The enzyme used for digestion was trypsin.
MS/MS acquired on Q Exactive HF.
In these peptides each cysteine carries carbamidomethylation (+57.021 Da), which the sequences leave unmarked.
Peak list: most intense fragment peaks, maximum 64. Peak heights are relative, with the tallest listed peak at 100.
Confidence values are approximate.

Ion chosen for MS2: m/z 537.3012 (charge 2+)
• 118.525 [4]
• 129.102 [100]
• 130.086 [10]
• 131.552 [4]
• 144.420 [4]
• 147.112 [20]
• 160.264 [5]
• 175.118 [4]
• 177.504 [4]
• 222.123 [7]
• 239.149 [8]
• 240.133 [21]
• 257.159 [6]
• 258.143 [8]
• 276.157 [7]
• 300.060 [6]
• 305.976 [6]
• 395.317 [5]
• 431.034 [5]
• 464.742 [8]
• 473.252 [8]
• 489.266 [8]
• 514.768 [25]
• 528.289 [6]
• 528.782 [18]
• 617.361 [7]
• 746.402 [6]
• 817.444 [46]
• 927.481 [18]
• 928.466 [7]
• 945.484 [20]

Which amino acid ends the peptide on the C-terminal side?
Lysine, K.

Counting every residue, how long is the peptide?
Length: 9 residues.

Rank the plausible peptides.
KQAEKNVEK (99%)

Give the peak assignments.
y_1-H2O 129.10 | y_7 817.44 | b_2-NH3 240.13 | y_1 147.11 | y_8 945.48 | precursor-NH3²⁺ 528.78 | b_8 927.48 | y_1-NH3 130.09 | y_4 489.27 | y_8²⁺ 473.25 | y_2-H2O 258.14 | y_8-NH3²⁺ 464.74 | b_2-H2O 239.15 | y_8-NH3 928.47 | y_2 276.16 | y_5 617.36 | precursor-H2O²⁺ 528.29 | y_6 746.40 | b_2 257.16

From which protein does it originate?
Large ribosomal subunit protein uL13 (RPL13A, P40429), residues 179 to 187.